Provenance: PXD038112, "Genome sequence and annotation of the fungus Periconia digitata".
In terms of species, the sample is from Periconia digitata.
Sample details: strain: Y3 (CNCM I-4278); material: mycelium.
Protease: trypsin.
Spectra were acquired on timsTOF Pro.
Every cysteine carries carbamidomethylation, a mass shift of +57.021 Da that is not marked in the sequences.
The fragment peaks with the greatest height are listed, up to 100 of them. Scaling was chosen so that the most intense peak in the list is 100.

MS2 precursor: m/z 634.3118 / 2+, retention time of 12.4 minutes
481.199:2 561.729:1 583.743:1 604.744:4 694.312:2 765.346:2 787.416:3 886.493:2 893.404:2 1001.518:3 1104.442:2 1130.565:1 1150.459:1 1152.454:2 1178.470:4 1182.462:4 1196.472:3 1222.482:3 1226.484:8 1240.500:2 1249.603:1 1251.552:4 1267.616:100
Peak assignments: y8 787.416 | y9 +V 886.493 | y10 +D 1001.518 | y11 +E 1130.565 | b4 481.199 | b7 +GGV 694.312 | b8 +A 765.346 | b9 +Q 893.404 | precursor 1267.616
Possible identities:
1) HEDVGGVAQIDK (prob. 90%)
PTMs: none; Monoisotopic mass: 1266.6204 Da; Matched intensity: 75%; Bonds covered: 7 of 11; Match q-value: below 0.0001; Protein: Coatomer subunit gamma (PDIGIT_LOCUS10839, A0A9W4ULW2); Species: Periconia digitata; Residues whose order the peaks leave open: G5-V7, I10-K12